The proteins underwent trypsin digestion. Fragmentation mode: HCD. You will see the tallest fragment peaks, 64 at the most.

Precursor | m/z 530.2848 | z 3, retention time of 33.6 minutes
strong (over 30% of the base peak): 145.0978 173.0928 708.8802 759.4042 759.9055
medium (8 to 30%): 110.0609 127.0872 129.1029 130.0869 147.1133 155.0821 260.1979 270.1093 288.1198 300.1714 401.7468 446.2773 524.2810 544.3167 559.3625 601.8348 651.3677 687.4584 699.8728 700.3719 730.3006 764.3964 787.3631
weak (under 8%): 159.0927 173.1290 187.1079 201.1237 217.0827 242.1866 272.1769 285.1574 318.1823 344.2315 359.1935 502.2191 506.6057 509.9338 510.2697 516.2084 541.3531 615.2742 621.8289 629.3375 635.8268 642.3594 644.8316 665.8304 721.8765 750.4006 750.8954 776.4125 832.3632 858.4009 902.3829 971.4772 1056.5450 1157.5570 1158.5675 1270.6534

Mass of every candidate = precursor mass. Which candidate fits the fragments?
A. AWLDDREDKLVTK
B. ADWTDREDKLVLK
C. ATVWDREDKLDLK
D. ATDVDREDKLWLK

Answer: D, ATDVDREDKLWLK.

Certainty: 99%
Ions assigned:
y(1)-H2O 129.1029
y(1)-NH3 130.0869
a(2) 145.0978
y(1) 147.1133
b(2)-H2O 155.0821
imm(W) 159.0927
b(2) 173.0928
int. TD 217.0827
y(2)-H2O 242.1866
y(2) 260.1979
b(3)-H2O 270.1093
int. LW-CO 272.1769
b(3) 288.1198
int. LW 300.1714
y(5) 2+ 344.2315
y(6) 2+ 401.7468
y(3) 446.2773
b(5) 502.2191
y(12) 3+ 506.6057
int. DRED 516.2084
precursor-H2O 3+ 524.2810
y(4)-H2O 541.3531
y(8) 2+ 544.3167
y(4) 559.3625
y(9) 2+ 601.8348
y(10)-H2O 2+ 642.3594
y(10) 2+ 651.3677
y(5) 687.4584
y(11)-H2O 2+ 699.8728
y(11)-NH3 2+ 700.3719
y(11) 2+ 708.8802
b(12) 2+ 721.8765
y(12)-H2O 2+ 750.4006
y(12)-NH3 2+ 750.8954
y(12) 2+ 759.4042
y(12) 2+ M+1 759.9055
b(7) 787.3631
b(8) 902.3829